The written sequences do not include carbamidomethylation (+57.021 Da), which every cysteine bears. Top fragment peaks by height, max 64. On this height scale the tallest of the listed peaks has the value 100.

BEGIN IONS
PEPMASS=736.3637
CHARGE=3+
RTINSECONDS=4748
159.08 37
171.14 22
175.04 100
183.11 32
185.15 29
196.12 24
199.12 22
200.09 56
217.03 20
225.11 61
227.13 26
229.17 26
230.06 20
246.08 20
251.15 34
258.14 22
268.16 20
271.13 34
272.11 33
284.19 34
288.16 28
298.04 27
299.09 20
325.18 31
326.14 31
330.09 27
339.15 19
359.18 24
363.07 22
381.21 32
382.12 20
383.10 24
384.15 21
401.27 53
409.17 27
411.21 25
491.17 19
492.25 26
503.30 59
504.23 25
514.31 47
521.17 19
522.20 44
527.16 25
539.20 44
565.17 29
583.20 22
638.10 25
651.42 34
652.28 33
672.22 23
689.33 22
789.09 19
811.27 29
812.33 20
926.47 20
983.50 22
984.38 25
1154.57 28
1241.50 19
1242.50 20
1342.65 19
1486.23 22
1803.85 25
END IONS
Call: WGHSAIVNTSGNGDCHIILR (prob. 99%)
Modified residues: only the fixed ones; Formula: C94H147N31O29S; Calculated mass: 2206.0702 Da; Precursor error: -0.4 ppm; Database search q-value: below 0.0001; From protein: Phospho-2-dehydro-3-deoxyheptonate aldolase, Phe-sensitive (aroG, P0AB92); Residues: 215-234
Explained peaks: 159.08 immonium W; 175.04 y1; 258.14 y4^2; 271.13 y2-NH3; 288.16 y2; 363.07 b3-H2O; 381.21 b3; 401.27 y3; 492.25 y8^2; 514.31 y4; 521.17 b5-H2O; 527.16 b10^2; 539.20 b5; 565.17 b16^3; 651.42 y5; 926.47 y7; 983.50 y8; 1154.57 y10; 1241.50 y11; 1342.65 y12

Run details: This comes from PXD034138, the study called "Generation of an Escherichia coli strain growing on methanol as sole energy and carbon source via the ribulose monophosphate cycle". The sample is from Escherichia coli. The sample: material: cells. enzyme=trypsin. The instrument in this experiment was Orbitrap Fusion Lumos. Fragments were measured at unit resolution, so match them within 0.5 m/z.